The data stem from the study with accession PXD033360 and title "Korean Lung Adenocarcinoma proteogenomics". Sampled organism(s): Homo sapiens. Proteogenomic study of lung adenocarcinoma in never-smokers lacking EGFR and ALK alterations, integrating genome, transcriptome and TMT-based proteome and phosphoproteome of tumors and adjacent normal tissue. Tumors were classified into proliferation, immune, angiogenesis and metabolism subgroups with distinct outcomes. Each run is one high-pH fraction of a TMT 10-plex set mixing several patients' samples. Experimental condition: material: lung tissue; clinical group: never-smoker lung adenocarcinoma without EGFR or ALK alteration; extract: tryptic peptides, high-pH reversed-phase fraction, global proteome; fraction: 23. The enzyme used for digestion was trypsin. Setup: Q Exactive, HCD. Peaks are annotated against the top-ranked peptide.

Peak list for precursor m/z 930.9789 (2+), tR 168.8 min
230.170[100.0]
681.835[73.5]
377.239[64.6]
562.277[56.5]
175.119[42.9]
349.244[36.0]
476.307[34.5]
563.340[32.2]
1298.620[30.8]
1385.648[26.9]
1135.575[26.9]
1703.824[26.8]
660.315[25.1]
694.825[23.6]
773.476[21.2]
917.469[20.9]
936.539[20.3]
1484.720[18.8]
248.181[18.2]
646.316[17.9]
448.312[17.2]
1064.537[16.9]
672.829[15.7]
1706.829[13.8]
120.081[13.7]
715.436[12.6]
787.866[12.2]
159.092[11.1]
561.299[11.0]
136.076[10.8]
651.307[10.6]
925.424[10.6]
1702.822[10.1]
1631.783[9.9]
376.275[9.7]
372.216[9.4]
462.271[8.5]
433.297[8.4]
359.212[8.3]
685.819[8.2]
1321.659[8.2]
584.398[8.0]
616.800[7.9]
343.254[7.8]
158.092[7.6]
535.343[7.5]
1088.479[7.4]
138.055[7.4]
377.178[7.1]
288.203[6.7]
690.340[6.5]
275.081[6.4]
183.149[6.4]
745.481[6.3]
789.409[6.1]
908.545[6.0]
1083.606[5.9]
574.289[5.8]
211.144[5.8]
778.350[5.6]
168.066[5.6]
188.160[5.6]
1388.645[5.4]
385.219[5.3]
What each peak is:
mz,ion
175.12,y(1) +R
288.20,y(2) +L
562.28,y(4) +C[Carbamidomethyl]N
778.35,y(6) +TD
925.42,y(7) +F
1088.48,y(8) +Y
1298.62,y(10) +PL
1385.65,y(11) +S
1484.72,y(12) +V
377.24,b(1) +[TMT6plex]-F
476.31,b(2) +V
563.34,b(3) +S
773.48,b(5) +PL
936.54,b(6) +Y
1083.61,b(7) +F
158.09,y(1)-NH3
385.22,y(3)-NH3
349.24,a(1)
448.31,a(2)
535.34,a(3)
745.48,a(5)
908.55,a(6)
183.15,internal PL-CO
211.14,internal PL
275.08,internal C[Carbamidomethyl]N
120.08,immonium F
136.08,immonium Y
230.17,intact tag
Sequence: [TMT6plex]-FVSPLYFTDC[Carbamidomethyl]NLR, 99%
Molecular formula: C83[13C]4H130N19[15N]O23S; Calculated mass: 1859.9443 Da; Share of listed intensity explained: 56%; Bond coverage: 9 of 12; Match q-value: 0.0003; Organism: Homo sapiens